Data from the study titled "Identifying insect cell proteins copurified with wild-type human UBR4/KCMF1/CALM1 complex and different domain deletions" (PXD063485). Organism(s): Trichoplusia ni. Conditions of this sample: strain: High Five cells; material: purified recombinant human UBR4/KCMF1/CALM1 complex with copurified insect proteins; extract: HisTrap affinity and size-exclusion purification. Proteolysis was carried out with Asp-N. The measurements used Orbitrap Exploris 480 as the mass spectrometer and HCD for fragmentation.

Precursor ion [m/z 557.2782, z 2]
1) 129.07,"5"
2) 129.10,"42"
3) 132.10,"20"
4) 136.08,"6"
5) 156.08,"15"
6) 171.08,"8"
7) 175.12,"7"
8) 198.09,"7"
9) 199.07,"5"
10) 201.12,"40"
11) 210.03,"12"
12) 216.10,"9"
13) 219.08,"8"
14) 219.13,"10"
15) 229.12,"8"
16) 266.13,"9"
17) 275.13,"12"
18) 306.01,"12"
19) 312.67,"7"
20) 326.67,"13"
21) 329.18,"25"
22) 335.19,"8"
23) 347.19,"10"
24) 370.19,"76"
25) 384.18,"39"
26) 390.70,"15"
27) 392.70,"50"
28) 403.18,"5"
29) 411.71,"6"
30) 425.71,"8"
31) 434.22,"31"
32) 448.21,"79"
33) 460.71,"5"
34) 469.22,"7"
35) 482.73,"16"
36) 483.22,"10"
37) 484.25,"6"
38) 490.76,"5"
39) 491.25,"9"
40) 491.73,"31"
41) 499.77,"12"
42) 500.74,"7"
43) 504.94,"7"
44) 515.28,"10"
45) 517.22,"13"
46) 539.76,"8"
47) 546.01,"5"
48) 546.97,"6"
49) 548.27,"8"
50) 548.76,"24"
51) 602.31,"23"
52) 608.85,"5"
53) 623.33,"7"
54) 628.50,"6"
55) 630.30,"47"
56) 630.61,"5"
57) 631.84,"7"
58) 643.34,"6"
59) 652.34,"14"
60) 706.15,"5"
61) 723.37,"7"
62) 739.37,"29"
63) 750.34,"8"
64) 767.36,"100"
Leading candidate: DMRNLHQSL
Est. probability: 0.99
Monoisotopic mass: 1112.5397 Da | Error: +1.9 ppm | Share of listed intensity explained: 58% | Bonds covered: 7 of 8 | Species: Trichoplusia ni | Precursor neutral mass: 1112.542 Da | Residues whose order the peaks leave open: M2-R3
Fragment ions:
1) 129.07,"5" ?
2) 129.10,"42" ?
3) 132.10,"20" y1
4) 136.08,"6" ?
5) 156.08,"15" ?
6) 171.08,"8" ?
7) 175.12,"7" ?
8) 198.09,"7" internal QS-H2O
9) 199.07,"5" ?
10) 201.12,"40" y2-H2O
11) 210.03,"12" ?
12) 216.10,"9" internal QS
13) 219.08,"8" a2
14) 219.13,"10" y2
15) 229.12,"8" ?
16) 266.13,"9" internal HQ
17) 275.13,"12" ?
18) 306.01,"12" ?
19) 312.67,"7" ?
20) 326.67,"13" ?
21) 329.18,"25" y3-H2O
22) 335.19,"8" ?
23) 347.19,"10" y3
24) 370.19,"76" ?
25) 384.18,"39" b6(2+)
26) 390.70,"15" ?
27) 392.70,"50" ?
28) 403.18,"5" b3
29) 411.71,"6" ?
30) 425.71,"8" ?
31) 434.22,"31" ?
32) 448.21,"79" b7(2+)
33) 460.71,"5" ?
34) 469.22,"7" ?
35) 482.73,"16" b8-H2O(2+)
36) 483.22,"10" b8-NH3(2+)
37) 484.25,"6" y4
38) 490.76,"5" y8-H2O(2+)
39) 491.25,"9" y8-NH3(2+)
40) 491.73,"31" b8(2+)
41) 499.77,"12" y8(2+)
42) 500.74,"7" ?
43) 504.94,"7" ?
44) 515.28,"10" internal MRNL
45) 517.22,"13" b4
46) 539.76,"8" ?
47) 546.01,"5" ?
48) 546.97,"6" ?
49) 548.27,"8" precursor-H2O(2+)
50) 548.76,"24" precursor-NH3(2+)
51) 602.31,"23" a5
52) 608.85,"5" ?
53) 623.33,"7" ?
54) 628.50,"6" ?
55) 630.30,"47" b5
56) 630.61,"5" ?
57) 631.84,"7" ?
58) 643.34,"6" ?
59) 652.34,"14" ?
60) 706.15,"5" ?
61) 723.37,"7" ?
62) 739.37,"29" a6
63) 750.34,"8" b6-NH3
64) 767.36,"100" b6